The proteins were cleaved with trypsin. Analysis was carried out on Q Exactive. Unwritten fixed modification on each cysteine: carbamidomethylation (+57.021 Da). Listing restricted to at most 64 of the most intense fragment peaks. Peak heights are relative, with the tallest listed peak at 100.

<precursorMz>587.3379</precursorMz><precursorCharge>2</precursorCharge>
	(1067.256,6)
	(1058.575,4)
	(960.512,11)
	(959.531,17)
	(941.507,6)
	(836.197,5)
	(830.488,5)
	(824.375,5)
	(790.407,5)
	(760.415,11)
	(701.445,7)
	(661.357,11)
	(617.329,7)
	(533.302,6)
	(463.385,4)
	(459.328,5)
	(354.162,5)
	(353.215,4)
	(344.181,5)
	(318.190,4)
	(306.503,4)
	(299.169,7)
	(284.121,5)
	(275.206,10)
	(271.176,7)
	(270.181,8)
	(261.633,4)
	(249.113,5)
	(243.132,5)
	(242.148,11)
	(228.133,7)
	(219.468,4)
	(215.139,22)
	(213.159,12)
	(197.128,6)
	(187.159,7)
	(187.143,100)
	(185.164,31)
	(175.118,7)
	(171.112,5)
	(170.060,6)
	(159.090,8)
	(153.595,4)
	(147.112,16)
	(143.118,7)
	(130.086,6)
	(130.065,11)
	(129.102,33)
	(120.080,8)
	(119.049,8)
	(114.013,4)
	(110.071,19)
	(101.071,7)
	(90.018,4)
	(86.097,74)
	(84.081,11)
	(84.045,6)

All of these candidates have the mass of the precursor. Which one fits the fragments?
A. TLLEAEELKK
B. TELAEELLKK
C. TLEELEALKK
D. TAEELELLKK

C (TLEELEALKK). Totals of matched b and y ions: 4 for A, 4 for B, 8 for C and 2 for D.

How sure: near certain, 99%
Ions assigned:
187.14  a2
86.10  imm. L/I
129.10  y1-H2O
215.14  b2
959.53  y8
147.11  y1
84.08  imm. K-NH3
275.21  y2
701.45  y6
130.09  y1-NH3
941.51  y8-H2O
197.13  b2-H2O
84.05  imm. E-H2O
459.33  y4
830.49  y7
243.13  internal LE
344.18  b3
Likely also present: IGGALVQTTVGR (2+, m/z 586.34): b2 171.11, y1 175.12, b3 228.13, b4 299.17, y5 533.30, y6 661.36